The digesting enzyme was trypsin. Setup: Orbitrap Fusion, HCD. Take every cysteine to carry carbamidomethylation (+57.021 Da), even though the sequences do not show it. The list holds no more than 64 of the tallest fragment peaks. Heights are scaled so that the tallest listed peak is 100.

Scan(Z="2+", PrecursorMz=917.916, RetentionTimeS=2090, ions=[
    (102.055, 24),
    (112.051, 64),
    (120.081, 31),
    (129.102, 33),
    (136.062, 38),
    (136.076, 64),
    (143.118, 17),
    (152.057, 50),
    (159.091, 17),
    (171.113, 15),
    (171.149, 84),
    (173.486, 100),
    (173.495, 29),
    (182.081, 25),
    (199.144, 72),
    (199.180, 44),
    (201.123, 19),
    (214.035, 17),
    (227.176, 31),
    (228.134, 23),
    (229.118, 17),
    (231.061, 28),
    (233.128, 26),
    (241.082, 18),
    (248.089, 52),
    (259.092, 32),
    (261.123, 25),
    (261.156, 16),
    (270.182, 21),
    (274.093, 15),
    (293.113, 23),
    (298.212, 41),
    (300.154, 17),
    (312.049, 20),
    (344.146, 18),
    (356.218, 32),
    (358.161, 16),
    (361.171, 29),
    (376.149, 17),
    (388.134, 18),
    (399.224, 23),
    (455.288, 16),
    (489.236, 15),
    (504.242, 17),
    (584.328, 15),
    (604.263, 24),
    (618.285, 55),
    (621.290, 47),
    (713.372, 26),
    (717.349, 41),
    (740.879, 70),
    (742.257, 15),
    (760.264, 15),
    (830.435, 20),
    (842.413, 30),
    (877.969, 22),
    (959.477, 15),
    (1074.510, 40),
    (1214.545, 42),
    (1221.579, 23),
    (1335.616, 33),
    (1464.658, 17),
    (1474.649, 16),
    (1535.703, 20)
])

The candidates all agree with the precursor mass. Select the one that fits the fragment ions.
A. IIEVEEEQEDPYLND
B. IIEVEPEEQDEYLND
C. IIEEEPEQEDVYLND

Answer: A
Count the b and y ions that match: 11 for A, 7 for B and 5 for C.

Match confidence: 99%
Ion assignments:
immonium E: 102.055
immonium Y: 136.076
a2: 199.180
b2: 227.176
y2-NH3: 231.061
y2: 248.089
y3-NH3: 344.146
b3: 356.218
internal EVE: 358.161
y3: 361.171
internal DPY: 376.149
internal EEE: 388.134
b4: 455.288
internal DPYL: 489.236
b5: 584.328
y5-NH3: 604.263
y5: 621.290
b6: 713.372
b7: 842.413
b10: 1214.545
b12: 1474.649